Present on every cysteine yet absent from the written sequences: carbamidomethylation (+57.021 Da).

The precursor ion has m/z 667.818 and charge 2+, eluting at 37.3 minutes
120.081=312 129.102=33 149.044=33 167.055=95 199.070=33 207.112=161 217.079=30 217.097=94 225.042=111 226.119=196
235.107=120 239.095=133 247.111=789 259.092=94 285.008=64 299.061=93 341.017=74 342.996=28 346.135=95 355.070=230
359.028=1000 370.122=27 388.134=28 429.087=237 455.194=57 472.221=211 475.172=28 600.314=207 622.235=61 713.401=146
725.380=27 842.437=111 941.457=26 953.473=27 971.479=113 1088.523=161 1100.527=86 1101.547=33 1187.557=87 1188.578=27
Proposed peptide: FSEEELKPQPM
Probability: 0.99
Not ruled out: none
Calculated mass: 1333.6224 Da; Protein: Hepatic leukemia factor (HLF, Q16534); Protein positions: 200-210; Organism: Homo sapiens; Order taken from the database: P8-Q9, P10-M11
Peaks accounted for:
247.111  y2
120.081  immonium F
472.221  y4
600.314  y5
226.119  internal PQ
207.112  a2
1088.523  b9
713.401  y6
235.107  b2
971.479  y8
842.437  y7
217.097  b2-H2O
259.092  internal EE
1187.557  y10
1100.527  y9
622.235  b5
455.194  y4-NH3
388.134  internal EEE
370.122  internal EEE-H2O
953.473  y8-H2O

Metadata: Sample: Homo sapiens. Tandem mass spectra were obtained by HCD.